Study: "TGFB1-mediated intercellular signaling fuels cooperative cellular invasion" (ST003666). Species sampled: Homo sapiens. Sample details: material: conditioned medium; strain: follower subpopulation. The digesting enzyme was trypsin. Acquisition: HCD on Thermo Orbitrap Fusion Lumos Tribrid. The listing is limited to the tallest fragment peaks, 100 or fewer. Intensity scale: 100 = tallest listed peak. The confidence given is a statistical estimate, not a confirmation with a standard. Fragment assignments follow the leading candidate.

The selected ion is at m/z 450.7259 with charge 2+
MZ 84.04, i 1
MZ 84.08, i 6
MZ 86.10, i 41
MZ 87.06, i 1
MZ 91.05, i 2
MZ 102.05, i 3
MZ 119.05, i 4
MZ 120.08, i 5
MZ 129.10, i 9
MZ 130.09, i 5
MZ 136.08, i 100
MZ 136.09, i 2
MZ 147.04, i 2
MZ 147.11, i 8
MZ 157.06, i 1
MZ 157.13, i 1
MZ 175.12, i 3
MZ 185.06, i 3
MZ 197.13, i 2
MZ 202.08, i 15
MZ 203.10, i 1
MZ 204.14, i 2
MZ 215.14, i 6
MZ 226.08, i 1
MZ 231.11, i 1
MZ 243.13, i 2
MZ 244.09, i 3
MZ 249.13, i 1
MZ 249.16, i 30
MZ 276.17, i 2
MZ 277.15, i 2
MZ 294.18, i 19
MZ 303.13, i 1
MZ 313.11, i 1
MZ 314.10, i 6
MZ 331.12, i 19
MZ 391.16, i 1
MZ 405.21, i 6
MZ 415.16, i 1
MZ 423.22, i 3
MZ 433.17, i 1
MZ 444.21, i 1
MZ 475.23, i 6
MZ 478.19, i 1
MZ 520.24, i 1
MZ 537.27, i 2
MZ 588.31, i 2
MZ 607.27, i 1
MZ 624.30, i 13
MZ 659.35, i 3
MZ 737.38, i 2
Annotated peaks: {"147.11": "y1", "294.18": "y2", "423.22": "y3", "537.27": "y4", "624.30": "y5", "737.38": "y6", "277.15": "b2", "607.27": "b5", "129.10": "y1-H2O", "130.09": "y1-NH3", "276.17": "y2-H2O", "405.21": "y3-H2O", "520.24": "y4-NH3", "249.16": "a2", "202.08": "int. SN", "226.08": "int. NE-H2O", "244.09": "int. NE", "313.11": "int. SNE-H2O", "331.12": "int. SNE", "391.16": "int. NEF", "444.21": "int. ISNE", "478.19": "int. SNEF", "84.04": "imm(E-H2O)", "84.08": "imm(K-NH3)", "86.10": "imm(L/I)", "87.06": "imm(N)", "102.05": "imm(E)", "120.08": "imm(F)", "136.08": "imm(Y)"}
Best hit: YISNEFK (prob. 99%)
Modified residues: none; Calculated monoisotopic mass: 899.4389 Da; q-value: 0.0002; Source protein: Calsyntenin-1 (CLSTN1, O94985); Location: 801-807; Order taken from the database: none